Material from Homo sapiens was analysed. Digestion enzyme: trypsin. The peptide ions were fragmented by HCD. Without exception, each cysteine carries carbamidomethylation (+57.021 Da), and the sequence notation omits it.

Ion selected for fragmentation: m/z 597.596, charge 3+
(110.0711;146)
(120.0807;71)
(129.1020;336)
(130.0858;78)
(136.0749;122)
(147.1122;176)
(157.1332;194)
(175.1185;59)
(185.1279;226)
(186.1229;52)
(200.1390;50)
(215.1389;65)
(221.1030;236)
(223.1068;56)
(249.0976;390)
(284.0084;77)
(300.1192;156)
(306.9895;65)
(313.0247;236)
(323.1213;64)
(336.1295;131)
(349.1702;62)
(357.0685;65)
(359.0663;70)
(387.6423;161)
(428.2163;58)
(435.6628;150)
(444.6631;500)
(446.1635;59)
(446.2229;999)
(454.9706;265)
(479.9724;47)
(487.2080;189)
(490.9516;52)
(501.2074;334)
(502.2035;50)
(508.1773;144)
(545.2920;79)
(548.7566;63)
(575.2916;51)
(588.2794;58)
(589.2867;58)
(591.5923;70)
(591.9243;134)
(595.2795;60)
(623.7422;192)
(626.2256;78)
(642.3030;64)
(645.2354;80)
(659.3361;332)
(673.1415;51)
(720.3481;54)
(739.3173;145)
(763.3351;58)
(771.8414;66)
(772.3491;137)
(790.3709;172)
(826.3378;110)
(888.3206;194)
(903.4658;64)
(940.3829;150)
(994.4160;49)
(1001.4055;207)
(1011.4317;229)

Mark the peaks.
147.1122 y1 +K, 349.1702 y3 +SD, 446.2229 y4 +P, 545.2920 y5 +V, 659.3361 y6 +N, 790.3709 y7 +M, 903.4658 y8 +L, 642.3030 y11++ +HEN, 771.8414 y14++ +SGD, 249.0976 b2 +(-17.03)-QH, 336.1295 b3 +S, 508.1773 b5 +GD, 645.2354 b6 +H, 323.1213 b6++, 387.6423 b7++ +E, 888.3206 b8 +N, 444.6631 b8++, 1001.4055 b9 +L, 501.2074 b9++, 623.7422 b11++ +MN, 129.1020 y1-H2O, 130.0858 y1-NH3, 428.2163 y4-H2O, 763.3351 y14-NH3++, 435.6628 b8-H2O++, 221.1030 a2, 591.5923 precursor-H2O+++, 591.9243 precursor-NH3+++, 300.1192 int. PSD, 110.0711 imm(H)

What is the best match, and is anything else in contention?
(-17.03)-QHSGDHENLMNVPSDK, very high, 99%

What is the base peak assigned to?
The annotation at m/z 446.2229 is y4, which stands for the last 4 residues (PSDK), charge 1+.

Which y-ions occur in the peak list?
y1, y3, y4, y5, y6, y7, y8, y11 and y14.

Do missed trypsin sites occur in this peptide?
Zero.